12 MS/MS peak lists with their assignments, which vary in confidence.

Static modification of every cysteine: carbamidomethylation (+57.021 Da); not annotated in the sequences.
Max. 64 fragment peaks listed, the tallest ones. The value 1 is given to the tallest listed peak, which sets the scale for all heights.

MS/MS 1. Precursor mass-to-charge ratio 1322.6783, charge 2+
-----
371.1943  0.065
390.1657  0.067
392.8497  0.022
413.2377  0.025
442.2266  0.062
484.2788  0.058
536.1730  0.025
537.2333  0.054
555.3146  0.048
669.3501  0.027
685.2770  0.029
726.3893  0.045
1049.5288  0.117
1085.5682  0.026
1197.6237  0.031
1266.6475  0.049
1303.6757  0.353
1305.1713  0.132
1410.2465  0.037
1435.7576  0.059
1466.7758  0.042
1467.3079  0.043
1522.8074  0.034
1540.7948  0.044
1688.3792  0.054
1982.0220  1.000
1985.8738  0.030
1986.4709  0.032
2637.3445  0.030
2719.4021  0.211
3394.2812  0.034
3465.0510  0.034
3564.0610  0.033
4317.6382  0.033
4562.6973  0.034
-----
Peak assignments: no ion series assigned
ID: unknown

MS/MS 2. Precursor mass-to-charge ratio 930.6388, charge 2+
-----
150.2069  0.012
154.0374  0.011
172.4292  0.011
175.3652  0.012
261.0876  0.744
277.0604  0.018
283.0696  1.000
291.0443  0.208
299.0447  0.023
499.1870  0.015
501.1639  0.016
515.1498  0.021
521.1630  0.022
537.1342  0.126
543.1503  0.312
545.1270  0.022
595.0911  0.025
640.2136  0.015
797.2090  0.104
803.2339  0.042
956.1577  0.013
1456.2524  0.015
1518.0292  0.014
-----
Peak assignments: no ion series assigned
ID: unassigned

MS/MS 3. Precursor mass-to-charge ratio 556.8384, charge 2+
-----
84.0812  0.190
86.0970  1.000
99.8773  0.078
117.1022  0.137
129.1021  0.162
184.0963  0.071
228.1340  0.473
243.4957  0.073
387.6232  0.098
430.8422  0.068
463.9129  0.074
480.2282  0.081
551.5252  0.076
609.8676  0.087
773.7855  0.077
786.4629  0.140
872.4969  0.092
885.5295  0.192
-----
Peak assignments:
y7	786.46
y8	885.53
b2	228.13
y1-H2O	129.10
Imm-K-NH3	84.08
Imm-L/I	86.10
ID: VQVAVILNEK [uncertain]

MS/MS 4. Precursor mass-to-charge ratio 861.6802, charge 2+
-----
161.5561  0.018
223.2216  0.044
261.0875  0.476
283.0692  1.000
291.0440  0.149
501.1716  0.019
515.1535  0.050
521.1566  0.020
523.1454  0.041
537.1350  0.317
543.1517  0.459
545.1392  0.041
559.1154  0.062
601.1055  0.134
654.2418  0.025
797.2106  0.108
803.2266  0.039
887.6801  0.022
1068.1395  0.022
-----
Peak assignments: no ion series assigned
ID: no peptide assigned

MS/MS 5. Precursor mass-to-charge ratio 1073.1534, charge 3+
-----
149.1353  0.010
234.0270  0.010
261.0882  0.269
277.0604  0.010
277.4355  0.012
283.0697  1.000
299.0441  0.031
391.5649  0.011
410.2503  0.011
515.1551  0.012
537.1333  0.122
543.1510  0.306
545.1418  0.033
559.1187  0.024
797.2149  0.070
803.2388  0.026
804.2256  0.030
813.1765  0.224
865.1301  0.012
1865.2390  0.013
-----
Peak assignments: no ion series assigned
ID: no reliable match

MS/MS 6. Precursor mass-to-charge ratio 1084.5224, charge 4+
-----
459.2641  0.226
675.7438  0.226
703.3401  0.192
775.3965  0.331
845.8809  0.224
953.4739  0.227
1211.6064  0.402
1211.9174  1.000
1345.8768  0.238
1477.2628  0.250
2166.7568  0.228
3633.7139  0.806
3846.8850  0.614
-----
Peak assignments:
y5	459.26
y8	775.40
y32³⁺	1211.61
b6	703.34
ID: DIFNNVYDSATFRDPYTGEIIPMRTQWTDISTQGPTGK [uncertain]

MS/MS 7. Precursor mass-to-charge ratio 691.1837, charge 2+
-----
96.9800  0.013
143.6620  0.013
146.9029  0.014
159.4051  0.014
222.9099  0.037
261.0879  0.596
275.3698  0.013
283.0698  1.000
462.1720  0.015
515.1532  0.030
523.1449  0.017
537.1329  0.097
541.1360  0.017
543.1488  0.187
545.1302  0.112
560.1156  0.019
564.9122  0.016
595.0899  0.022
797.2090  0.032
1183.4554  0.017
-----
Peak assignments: no ion series assigned
ID: no peptide assigned

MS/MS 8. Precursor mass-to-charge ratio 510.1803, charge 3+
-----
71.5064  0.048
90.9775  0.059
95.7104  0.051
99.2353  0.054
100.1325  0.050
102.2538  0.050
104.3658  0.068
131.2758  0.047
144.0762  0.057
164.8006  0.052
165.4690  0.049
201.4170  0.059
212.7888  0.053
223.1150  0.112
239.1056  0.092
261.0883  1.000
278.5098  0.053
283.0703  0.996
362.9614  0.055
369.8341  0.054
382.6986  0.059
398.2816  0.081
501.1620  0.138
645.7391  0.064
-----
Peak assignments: no ion series assigned
ID: unknown

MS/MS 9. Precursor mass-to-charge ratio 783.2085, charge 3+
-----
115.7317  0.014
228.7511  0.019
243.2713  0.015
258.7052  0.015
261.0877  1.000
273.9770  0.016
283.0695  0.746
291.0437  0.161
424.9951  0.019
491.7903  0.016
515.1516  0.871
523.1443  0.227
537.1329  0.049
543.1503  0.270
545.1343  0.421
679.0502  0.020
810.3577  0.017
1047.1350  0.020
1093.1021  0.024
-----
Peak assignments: no ion series assigned
ID: no reliable match

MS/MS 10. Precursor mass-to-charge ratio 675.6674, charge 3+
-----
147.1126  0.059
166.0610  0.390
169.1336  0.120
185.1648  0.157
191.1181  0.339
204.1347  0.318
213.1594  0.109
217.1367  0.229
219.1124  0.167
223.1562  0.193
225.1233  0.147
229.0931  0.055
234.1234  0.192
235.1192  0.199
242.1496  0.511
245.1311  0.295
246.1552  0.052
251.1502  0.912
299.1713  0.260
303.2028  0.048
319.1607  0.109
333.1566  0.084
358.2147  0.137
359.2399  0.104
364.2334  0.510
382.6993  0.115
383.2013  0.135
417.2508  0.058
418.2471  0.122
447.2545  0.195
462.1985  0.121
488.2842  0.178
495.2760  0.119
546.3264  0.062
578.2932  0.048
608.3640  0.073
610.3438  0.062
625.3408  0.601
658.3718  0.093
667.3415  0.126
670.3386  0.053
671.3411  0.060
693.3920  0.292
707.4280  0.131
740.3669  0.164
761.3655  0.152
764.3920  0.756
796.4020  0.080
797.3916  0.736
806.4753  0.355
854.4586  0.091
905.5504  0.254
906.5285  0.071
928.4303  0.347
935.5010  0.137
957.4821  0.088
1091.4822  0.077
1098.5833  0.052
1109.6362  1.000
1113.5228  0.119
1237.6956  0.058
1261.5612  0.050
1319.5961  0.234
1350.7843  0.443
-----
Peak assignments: no ion series assigned
ID: unknown

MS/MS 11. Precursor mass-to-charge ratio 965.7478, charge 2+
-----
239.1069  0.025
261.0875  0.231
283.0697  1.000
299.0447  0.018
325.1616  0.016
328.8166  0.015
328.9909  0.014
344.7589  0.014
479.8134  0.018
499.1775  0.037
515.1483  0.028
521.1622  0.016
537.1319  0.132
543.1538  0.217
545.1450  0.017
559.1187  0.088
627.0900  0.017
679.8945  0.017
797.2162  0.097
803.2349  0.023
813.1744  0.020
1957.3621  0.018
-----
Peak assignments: no ion series assigned
ID: no confident match

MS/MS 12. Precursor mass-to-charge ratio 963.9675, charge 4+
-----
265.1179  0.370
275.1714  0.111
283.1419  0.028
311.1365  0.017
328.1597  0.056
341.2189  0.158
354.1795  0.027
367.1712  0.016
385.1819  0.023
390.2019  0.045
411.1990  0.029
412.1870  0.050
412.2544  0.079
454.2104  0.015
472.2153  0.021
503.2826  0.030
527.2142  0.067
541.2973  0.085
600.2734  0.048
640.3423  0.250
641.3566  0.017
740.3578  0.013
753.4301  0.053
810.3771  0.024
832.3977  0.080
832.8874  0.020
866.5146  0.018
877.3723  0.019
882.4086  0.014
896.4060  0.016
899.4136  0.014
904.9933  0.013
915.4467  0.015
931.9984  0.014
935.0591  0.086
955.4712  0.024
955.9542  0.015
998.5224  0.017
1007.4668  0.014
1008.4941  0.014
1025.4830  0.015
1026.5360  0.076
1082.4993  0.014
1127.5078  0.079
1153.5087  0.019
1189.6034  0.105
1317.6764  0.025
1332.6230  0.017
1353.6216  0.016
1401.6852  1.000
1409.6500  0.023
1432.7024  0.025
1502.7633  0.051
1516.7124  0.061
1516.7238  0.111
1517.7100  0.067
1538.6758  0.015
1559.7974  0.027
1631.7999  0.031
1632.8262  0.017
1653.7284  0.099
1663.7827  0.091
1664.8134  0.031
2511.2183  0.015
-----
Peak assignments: no ion series assigned
ID: not identified

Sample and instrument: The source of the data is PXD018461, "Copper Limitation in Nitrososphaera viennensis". organism=Nitrososphaera viennensis EN76. Peptides were generated by digestion with trypsin. The instrument in this experiment was Q Exactive Plus. These are deconvoluted peaks, so an ion of higher charge, the precursor included, can appear at its 1+ m/z.